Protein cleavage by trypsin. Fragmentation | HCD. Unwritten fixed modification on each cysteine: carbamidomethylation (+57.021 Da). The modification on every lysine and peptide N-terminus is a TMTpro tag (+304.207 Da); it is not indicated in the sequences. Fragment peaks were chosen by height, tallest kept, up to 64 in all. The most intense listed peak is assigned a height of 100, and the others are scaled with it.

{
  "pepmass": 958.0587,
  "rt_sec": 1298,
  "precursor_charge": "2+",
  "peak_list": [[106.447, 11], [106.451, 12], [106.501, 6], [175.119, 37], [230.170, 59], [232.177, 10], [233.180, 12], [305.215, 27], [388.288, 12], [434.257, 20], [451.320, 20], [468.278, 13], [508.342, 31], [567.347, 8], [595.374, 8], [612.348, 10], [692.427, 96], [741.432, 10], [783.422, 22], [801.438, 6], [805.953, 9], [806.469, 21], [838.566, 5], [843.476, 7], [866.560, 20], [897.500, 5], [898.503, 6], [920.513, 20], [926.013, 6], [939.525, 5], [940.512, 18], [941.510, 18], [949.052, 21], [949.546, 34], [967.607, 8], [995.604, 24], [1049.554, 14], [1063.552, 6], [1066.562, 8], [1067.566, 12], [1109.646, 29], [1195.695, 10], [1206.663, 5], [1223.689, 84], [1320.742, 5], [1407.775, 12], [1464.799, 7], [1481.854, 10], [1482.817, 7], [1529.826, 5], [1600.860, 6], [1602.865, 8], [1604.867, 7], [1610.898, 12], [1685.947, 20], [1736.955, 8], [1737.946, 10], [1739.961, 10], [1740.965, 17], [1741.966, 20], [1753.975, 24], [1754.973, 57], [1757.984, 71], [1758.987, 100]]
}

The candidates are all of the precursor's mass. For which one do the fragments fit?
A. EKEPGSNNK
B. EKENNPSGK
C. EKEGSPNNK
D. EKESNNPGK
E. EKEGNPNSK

Answer: B
Match counts for b and y ions: 9 for A, 18 for B, 9 for C, 11 for D and 9 for E.

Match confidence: near certain, 99%
Peaks accounted for: 305.215: tag ion | 434.257: b1 | 451.320: y1 | 508.342: y2 | 595.374: y3 | 612.348: b5^2 | 692.427: y4 | 741.432: y8^2 | 806.469: y5 | 838.566: a2 | 866.560: b2 | 920.513: y6 | 949.052: prec-18^2 | 949.546: prec-17^2 | 967.607: a3 | 995.604: b3 | 1049.554: y7 | 1109.646: b4 | 1195.695: a5 | 1206.663: b5-17 | 1223.689: b5 | 1320.742: b6 | 1407.775: b7 | 1464.799: b8 | 1481.854: y8